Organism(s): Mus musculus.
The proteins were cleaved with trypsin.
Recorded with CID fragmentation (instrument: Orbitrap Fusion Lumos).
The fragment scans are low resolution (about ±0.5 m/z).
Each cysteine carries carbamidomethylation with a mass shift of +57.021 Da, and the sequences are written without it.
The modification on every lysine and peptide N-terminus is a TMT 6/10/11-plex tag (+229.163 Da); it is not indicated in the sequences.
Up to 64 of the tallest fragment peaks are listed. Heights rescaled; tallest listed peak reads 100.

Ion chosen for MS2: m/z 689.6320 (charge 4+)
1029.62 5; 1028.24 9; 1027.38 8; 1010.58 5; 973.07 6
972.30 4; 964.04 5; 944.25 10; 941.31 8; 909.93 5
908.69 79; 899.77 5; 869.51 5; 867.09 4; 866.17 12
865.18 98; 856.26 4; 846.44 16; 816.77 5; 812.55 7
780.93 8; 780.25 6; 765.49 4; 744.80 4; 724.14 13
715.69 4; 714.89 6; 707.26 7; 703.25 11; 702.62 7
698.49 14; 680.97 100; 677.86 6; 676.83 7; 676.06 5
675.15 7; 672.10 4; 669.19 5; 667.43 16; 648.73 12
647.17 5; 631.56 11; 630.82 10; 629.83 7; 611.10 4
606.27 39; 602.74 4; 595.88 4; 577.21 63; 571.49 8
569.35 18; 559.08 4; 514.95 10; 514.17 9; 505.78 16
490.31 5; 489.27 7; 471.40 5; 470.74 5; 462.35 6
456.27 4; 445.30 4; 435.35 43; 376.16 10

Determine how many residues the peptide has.
25 residues long.

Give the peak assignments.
{"765.49": "y7", "667.43": "y13^2+", "865.18": "y17^2+", "577.21": "y17^3+", "908.69": "y18^2+", "606.27": "y18^3+", "944.25": "y19^2+", "648.73": "y20^3+", "1029.62": "y21^2+", "456.27": "b2", "569.35": "b3", "698.49": "b4", "812.55": "b5", "869.51": "b6", "435.35": "b6^2+", "703.25": "y14^2+ or b12-H2O^2+"}

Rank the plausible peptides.
LLLENGASPNLATTAGHTPLHTAAR
Assignment confidence: 0.99